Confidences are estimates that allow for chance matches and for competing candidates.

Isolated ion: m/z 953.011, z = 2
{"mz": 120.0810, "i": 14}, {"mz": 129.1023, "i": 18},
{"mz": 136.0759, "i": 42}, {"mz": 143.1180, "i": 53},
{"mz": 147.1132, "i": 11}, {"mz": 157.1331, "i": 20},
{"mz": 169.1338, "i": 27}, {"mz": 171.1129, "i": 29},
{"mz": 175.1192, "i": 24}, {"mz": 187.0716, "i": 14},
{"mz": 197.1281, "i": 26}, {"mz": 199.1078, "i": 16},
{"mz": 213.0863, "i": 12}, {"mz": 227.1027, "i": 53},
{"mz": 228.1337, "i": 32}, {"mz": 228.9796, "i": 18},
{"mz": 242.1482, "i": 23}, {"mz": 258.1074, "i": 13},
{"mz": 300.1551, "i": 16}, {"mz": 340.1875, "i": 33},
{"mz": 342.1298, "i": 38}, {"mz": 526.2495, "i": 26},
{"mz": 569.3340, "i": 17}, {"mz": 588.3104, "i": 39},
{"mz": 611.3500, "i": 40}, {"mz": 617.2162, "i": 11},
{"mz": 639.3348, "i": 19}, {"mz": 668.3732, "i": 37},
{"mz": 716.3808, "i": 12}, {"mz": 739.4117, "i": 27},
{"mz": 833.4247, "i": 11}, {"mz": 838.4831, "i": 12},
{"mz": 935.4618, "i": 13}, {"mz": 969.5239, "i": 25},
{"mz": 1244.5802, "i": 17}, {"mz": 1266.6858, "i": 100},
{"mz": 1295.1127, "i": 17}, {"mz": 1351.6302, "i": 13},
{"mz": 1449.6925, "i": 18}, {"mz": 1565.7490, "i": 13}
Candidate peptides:
#1 AIDPELPTVMVAGPPNVGK, firm, 99%
Modifications: none | Monoisotopic mass: 1904.0077 Da | Intensity explained: 46% | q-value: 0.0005 | Observed mass: 1904.007 Da | Order not shown by the fragments: A1-D3, P4-E5, P7-V9, P14-G18
Matched peaks:
{"mz": 120.0810, "i": 14} (?), {"mz": 129.1023, "i": 18} (y1-H2O),
{"mz": 136.0759, "i": 42} (?), {"mz": 143.1180, "i": 53} (?),
{"mz": 147.1132, "i": 11} (y1), {"mz": 157.1331, "i": 20} (a2),
{"mz": 169.1338, "i": 27} (?), {"mz": 171.1129, "i": 29} (?),
{"mz": 175.1192, "i": 24} (?), {"mz": 187.0716, "i": 14} (?),
{"mz": 197.1281, "i": 26} (?), {"mz": 199.1078, "i": 16} (?),
{"mz": 213.0863, "i": 12} (?), {"mz": 227.1027, "i": 53} (?),
{"mz": 228.1337, "i": 32} (int. VAG), {"mz": 228.9796, "i": 18} (?),
{"mz": 242.1482, "i": 23} (?), {"mz": 258.1074, "i": 13} (?),
{"mz": 300.1551, "i": 16} (b3), {"mz": 340.1875, "i": 33} (int. PEL),
{"mz": 342.1298, "i": 38} (int. DPE), {"mz": 526.2495, "i": 26} (b5),
{"mz": 569.3340, "i": 17} (?), {"mz": 588.3104, "i": 39} (?),
{"mz": 611.3500, "i": 40} (y6), {"mz": 617.2162, "i": 11} (?),
{"mz": 639.3348, "i": 19} (b6), {"mz": 668.3732, "i": 37} (y7),
{"mz": 716.3808, "i": 12} (?), {"mz": 739.4117, "i": 27} (y8),
{"mz": 833.4247, "i": 11} (?), {"mz": 838.4831, "i": 12} (y9),
{"mz": 935.4618, "i": 13} (?), {"mz": 969.5239, "i": 25} (y10),
{"mz": 1244.5802, "i": 17} (?), {"mz": 1266.6858, "i": 100} (y13),
{"mz": 1295.1127, "i": 17} (?), {"mz": 1351.6302, "i": 13} (?),
{"mz": 1449.6925, "i": 18} (?), {"mz": 1565.7490, "i": 13} (?)

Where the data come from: Recorded for this sample: organism: Metallosphaera javensis and Candidatus Micrarchaeota ARM-1; material: whole cells; treatment: co-culture with symbiont ARM-1. Proteolytic enzyme: trypsin. Instrument: Orbitrap Exploris 480 (fragmentation by HCD).